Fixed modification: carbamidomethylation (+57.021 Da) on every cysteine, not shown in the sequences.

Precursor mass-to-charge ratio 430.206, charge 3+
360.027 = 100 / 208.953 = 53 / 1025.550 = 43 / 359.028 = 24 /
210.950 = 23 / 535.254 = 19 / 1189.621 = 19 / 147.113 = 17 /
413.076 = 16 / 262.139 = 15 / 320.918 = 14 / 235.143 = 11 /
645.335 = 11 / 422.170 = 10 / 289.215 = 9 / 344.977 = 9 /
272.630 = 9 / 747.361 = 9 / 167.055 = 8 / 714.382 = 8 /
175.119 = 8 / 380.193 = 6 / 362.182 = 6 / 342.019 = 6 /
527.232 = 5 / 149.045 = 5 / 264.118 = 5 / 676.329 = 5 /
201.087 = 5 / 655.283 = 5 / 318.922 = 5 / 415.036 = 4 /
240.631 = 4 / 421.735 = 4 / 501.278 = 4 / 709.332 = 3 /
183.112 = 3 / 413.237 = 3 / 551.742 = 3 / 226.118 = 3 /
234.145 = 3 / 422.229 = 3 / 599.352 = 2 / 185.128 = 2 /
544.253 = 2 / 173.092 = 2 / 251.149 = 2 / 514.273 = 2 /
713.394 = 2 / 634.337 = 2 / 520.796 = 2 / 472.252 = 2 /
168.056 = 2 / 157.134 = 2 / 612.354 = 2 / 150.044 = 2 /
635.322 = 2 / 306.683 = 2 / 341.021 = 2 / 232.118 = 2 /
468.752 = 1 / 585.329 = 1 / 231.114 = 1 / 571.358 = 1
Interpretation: HIEM(ox)QVLCDK
Conf.: 99%
PTMs: oxidation on M4
Chemical formula: C53H89N15O18S2
Share of listed intensity explained: 16%
Backbone bonds with an ion: 8 of 9
Source protein: Propionyl-CoA carboxylase alpha chain, mitochondrial (pcca-1, Q19842)
Position in protein: 255-264
Protein's organism: Caenorhabditis elegans
Neutral mass: 1287.596 Da
Residues whose order the peaks leave open: H1-I2
Peak labels:
360.027 = 100 = ? / 208.953 = 53 = ? / 1025.550 = 43 = ? / 359.028 = 24 = ? /
210.950 = 23 = ? / 535.254 = 19 = y4 / 1189.621 = 19 = ? / 147.113 = 17 = y1 /
413.076 = 16 = ? / 262.139 = 15 = y2 / 320.918 = 14 = ? / 235.143 = 11 = ? /
645.335 = 11 = ? / 422.170 = 10 = y3 / 289.215 = 9 = ? / 344.977 = 9 = ? /
272.630 = 9 = ? / 747.361 = 9 = ? / 167.055 = 8 = ? / 714.382 = 8 = ? /
175.119 = 8 = ? / 380.193 = 6 = b3 / 362.182 = 6 = b3-H2O / 342.019 = 6 = ? /
527.232 = 5 = b4 / 149.045 = 5 = ? / 264.118 = 5 = b4^2+ / 676.329 = 5 = ? /
201.087 = 5 = ? / 655.283 = 5 = b5 / 318.922 = 5 = ? / 415.036 = 4 = ? /
240.631 = 4 = ? / 421.735 = 4 = ? / 501.278 = 4 = ? / 709.332 = 3 = ? /
183.112 = 3 = ? / 413.237 = 3 = ? / 551.742 = 3 = ? / 226.118 = 3 = ? /
234.145 = 3 = ? / 422.229 = 3 = ? / 599.352 = 2 = ? / 185.128 = 2 = ? /
544.253 = 2 = ? / 173.092 = 2 = ? / 251.149 = 2 = b2 / 514.273 = 2 = ? /
713.394 = 2 = ? / 634.337 = 2 = ? / 520.796 = 2 = ? / 472.252 = 2 = ? /
168.056 = 2 = ? / 157.134 = 2 = ? / 612.354 = 2 = ? / 150.044 = 2 = ? /
635.322 = 2 = ? / 306.683 = 2 = ? / 341.021 = 2 = ? / 232.118 = 2 = ? /
468.752 = 1 = ? / 585.329 = 1 = ? / 231.114 = 1 = ? / 571.358 = 1 = ?

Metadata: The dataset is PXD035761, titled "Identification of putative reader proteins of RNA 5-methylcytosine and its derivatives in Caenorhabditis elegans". organism=Caenorhabditis elegans. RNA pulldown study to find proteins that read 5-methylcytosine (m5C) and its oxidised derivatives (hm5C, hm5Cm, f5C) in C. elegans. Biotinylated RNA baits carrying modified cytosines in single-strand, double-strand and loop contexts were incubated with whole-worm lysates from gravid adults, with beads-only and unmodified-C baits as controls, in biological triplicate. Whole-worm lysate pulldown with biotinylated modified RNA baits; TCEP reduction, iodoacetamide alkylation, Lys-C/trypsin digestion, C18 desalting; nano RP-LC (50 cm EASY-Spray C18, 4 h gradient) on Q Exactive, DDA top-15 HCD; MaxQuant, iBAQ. Conditions of this sample: material: whole worm lysate, RNA bait pulldown; time: gravid adult; medium: NGM plates with E. coli HB101. Digestion enzyme: trypsin. Measurements were performed with Q Exactive as the instrument. Multiply charged fragments may be listed at their singly charged m/z, since the data were charge-deconvoluted.